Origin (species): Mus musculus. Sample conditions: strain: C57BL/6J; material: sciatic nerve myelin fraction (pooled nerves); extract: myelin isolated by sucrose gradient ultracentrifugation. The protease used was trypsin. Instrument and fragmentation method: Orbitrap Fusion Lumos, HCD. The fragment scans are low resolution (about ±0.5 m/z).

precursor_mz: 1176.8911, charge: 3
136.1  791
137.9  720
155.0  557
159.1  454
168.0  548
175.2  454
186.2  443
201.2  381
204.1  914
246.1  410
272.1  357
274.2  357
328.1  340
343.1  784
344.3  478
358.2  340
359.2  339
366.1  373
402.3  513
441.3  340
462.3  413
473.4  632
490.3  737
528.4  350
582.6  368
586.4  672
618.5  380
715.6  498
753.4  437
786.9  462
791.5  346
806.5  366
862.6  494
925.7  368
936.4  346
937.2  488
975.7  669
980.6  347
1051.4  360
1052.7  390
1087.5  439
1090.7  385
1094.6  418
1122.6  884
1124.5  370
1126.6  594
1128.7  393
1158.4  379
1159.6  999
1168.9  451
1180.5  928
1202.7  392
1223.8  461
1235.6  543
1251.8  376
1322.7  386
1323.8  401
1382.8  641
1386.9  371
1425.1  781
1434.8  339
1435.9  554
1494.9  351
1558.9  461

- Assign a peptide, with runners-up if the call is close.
  IPDDMSFSEAAAFPMNFVTAYTM(+15.99)LFEIANLR - 99%

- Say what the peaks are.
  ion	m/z
y9	1122.6
Y immonium	136.1
y5	586.4
y8	975.7
b13	1382.8
y4	473.4
y25²⁺	1435.9
b12	1235.6
y3	402.3
y6	715.6
y7	862.6
y10	1223.8
y13	1558.9
y1	175.2
y11	1386.9
b7	806.5
b17²⁺	936.4
b4	441.3